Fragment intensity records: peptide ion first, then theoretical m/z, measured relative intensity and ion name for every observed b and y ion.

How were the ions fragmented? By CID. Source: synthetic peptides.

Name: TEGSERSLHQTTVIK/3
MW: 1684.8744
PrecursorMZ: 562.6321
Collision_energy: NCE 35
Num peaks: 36
180.1363 1 y3++
231.0975 4 b2
260.1969 2 y2
281.1840 1 y5++
288.1190 1 b3
345.2133 1 y6++
359.2653 1 y3
374.1670 1 b7++
375.1510 1 b4
413.7427 4 y7++
430.7090 1 b8++
460.3130 2 y4
470.2847 2 y8++
499.2385 9 b9++
504.1936 2 b5
513.8007 3 y9++
561.3607 1 y5
591.8513 4 y10++
613.7916 4 b11++
656.3726 5 y11++
660.2947 1 b6
664.3155 9 b12++
689.4192 6 y6
699.8886 8 y12++
713.8497 14 b13++
728.3994 100 y13++
770.3917 11 b14++
792.9207 10 y14++
826.4781 2 y7
860.4108 4 b8
939.5622 1 y8
997.4697 2 b9
1026.5942 1 y9
1125.5283 1 b10
1311.7379 1 y11
1426.6921 1 b13

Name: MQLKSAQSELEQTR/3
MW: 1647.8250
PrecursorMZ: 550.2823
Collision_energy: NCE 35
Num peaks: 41
175.1190 2 y1
251.1463 1 b4++
260.1064 19 b2
267.1375 1 y4++
276.1666 7 y2
294.6623 1 b5++
323.6796 12 y5++
330.1809 2 b6++
373.1904 8 b3
388.2009 2 y6++
394.2102 5 b7++
404.2252 18 y3
431.7169 6 y7++
437.7262 5 b8++
495.7462 2 y8++
501.2854 4 b4
502.2475 34 b9++
531.2647 1 y9++
533.2678 55 y4
558.7896 10 b10++
574.7808 1 y10++
588.3174 1 b5
623.3108 10 b11++
638.8282 9 y11++
646.3519 43 y5
659.3545 4 b6
687.3401 14 b12++
695.3702 100 y12++
737.8640 4 b13++
759.3995 29 y13++
775.3945 8 y6
787.4131 9 b7
862.4265 15 y7
874.4451 2 b8
990.4850 1 y8
1003.4877 7 b9
1061.5222 1 y9
1116.5718 1 b10
1148.5542 1 y10
1245.6144 1 b11
1373.6730 1 b12

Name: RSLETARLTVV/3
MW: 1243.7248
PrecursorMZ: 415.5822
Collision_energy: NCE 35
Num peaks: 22
118.0863 1 y1
217.1547 3 y2
243.6372 1 b4++
244.1404 1 b2
294.1610 1 b5++
294.1974 1 y5++
318.2024 1 y3
329.6796 1 b6++
329.7159 1 y6++
357.2245 1 b3
380.2398 1 y7++
407.7301 1 b7++
431.2864 1 y4
464.2722 1 b8++
486.2671 1 b4
501.3031 1 y9++
564.3302 100 b10++
587.3148 1 b5
587.3875 1 y5
658.3519 1 b6
658.4246 1 y6
759.4723 1 y7

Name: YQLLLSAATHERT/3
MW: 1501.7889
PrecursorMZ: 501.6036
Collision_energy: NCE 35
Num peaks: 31
203.1082 1 y3++
271.6377 1 y4++
276.1666 1 y2
292.1292 13 b2
322.1616 1 y5++
357.6801 1 y6++
393.1987 1 y7++
405.2092 4 y3
405.2133 4 b3
436.7147 4 y8++
493.2567 4 y9++
518.2973 1 b4
542.2681 1 y4
549.7988 13 y10++
549.8007 13 b10++
606.3408 100 y11++
614.3220 1 b11++
631.3813 1 b5
643.3158 1 y5
670.3701 5 y12++
692.3726 1 b12++
714.3529 1 y6
718.4134 1 b6
785.3900 1 y7
789.4505 1 b7
860.4876 1 b8
872.4221 1 y8
961.5353 1 b9
985.5061 1 y9
1098.5902 1 y10
1098.5942 1 b10

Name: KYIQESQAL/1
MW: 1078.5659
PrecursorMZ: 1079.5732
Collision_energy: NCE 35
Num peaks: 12
331.1976 1 y3
405.2496 5 b3
418.2296 1 y4
533.3082 6 b4
547.2722 2 y5
662.3508 16 b5
675.3308 7 y6
749.3828 16 b6
788.4149 4 y7
877.4414 48 b7
948.4785 100 b8
951.4782 4 y8